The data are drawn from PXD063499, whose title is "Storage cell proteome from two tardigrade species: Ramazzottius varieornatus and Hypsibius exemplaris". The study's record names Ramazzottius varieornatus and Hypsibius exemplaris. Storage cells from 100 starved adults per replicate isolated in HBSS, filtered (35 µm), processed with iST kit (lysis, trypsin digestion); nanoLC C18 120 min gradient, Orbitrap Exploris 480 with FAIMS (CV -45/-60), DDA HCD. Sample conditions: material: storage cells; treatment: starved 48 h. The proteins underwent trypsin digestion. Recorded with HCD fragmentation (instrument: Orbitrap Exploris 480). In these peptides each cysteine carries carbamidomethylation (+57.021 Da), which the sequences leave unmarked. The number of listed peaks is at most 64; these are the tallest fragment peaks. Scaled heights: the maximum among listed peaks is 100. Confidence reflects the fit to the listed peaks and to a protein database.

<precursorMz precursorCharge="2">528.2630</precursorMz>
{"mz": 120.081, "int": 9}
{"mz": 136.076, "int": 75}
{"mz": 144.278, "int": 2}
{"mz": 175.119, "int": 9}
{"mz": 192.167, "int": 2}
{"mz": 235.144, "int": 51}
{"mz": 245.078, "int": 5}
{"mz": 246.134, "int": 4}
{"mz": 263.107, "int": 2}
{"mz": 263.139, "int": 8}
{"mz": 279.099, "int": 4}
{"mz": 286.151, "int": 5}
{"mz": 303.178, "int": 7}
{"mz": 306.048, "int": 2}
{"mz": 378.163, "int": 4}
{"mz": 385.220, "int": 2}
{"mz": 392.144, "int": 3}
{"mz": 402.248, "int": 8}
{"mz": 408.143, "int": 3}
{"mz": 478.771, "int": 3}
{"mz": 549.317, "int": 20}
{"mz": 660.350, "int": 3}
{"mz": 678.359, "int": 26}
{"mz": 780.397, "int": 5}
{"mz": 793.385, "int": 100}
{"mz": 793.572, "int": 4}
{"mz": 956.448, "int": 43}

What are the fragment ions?
y1 175.119 | y2 303.178 | y3 402.248 | y4 549.317 | y5 678.359 | y6 793.385 | y7 956.448 | b2 263.139 | b3 378.163 | y2-NH3 286.151 | y3-NH3 385.220 | y5-H2O 660.350 | a2 235.144 | internal-DE 245.078 | internal-YD 279.099 | internal-DEF 392.144 | internal-YDE 408.143 | imm F 120.081 | imm Y 136.076

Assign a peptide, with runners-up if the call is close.
VYDEFVQR
Probability correct: 99%

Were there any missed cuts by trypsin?
No, none.

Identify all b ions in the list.
b2 and b3.